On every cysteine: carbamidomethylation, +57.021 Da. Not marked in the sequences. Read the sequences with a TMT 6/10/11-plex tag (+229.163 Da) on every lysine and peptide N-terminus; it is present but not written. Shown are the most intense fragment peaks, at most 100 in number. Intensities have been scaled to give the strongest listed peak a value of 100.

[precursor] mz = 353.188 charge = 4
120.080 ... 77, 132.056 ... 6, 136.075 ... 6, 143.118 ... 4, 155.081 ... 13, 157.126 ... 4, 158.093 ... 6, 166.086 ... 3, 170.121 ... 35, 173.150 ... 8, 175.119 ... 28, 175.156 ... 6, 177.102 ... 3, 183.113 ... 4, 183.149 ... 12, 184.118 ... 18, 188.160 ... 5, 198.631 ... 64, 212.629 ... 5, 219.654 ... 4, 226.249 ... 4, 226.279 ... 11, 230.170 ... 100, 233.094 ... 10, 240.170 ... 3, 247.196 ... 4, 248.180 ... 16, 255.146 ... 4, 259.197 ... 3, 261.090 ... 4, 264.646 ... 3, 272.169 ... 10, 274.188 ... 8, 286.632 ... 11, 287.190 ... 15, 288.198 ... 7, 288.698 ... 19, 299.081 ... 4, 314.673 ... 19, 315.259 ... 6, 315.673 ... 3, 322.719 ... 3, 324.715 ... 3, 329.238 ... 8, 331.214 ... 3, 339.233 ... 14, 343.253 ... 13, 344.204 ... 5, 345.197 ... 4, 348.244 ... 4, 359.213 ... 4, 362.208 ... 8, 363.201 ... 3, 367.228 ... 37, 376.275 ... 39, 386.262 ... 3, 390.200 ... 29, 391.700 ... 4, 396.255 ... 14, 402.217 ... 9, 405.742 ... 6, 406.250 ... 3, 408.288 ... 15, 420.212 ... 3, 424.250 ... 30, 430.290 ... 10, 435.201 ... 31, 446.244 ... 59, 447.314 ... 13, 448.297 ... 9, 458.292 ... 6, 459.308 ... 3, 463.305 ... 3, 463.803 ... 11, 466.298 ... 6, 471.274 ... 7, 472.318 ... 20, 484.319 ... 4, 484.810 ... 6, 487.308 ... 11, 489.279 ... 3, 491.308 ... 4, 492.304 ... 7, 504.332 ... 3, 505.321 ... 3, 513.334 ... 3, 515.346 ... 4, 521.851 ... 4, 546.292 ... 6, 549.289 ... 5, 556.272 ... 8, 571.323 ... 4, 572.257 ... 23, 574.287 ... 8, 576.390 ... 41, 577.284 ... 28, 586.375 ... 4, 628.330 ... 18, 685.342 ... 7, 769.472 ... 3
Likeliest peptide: no confident match

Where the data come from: The sample comes from Homo sapiens. Conditions of this sample: strain: SaOS-2; material: osteosarcoma cells; tmt mix: MST4 overexpression and empty vector control, three replicates each. The digesting enzyme was trypsin. Instrument and fragmentation method: Orbitrap Fusion, HCD.